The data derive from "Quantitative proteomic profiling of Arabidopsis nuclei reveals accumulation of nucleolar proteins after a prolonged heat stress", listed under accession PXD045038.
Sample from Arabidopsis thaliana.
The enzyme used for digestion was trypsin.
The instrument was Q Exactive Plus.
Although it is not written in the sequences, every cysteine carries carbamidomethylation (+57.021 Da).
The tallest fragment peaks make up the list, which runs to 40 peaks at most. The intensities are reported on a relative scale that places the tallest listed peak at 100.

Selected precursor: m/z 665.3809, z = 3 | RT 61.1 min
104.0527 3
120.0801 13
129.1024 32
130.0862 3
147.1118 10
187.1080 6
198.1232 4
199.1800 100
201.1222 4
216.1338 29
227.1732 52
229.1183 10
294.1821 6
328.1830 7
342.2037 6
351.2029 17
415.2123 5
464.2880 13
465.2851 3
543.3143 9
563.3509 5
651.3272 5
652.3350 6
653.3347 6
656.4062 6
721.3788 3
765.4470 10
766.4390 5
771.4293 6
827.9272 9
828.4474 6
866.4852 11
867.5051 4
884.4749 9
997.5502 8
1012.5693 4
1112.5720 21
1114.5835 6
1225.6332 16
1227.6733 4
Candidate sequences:
#1 ILIDVSKIDMTTTVLGFK - 0.99
Calculated mass: 1993.1170 Da | Mass error: +2.0 ppm | Cleavages seen: 12 of 17 | Measured neutral mass: 1993.121 Da
Assigned peaks: {"199.1800": "a2", "227.1732": "b2", "129.1024": "y1-H2O", "216.1338": "int. SK", "1112.5720": "y10", "351.2029": "y3", "1225.6332": "y11", "120.0801": "Imm-F", "464.2880": "y4", "866.4852": "y8", "229.1183": "int. ID", "765.4470": "y7", "147.1118": "y1", "884.4749": "y16++", "827.9272": "y15++", "997.5502": "y9", "328.1830": "int. IDV", "294.1821": "y2", "187.1080": "int. VS", "563.3509": "y5", "198.1232": "int. SK-H2O", "201.1222": "int. TV", "130.0862": "y1-NH3", "104.0527": "Imm-M"}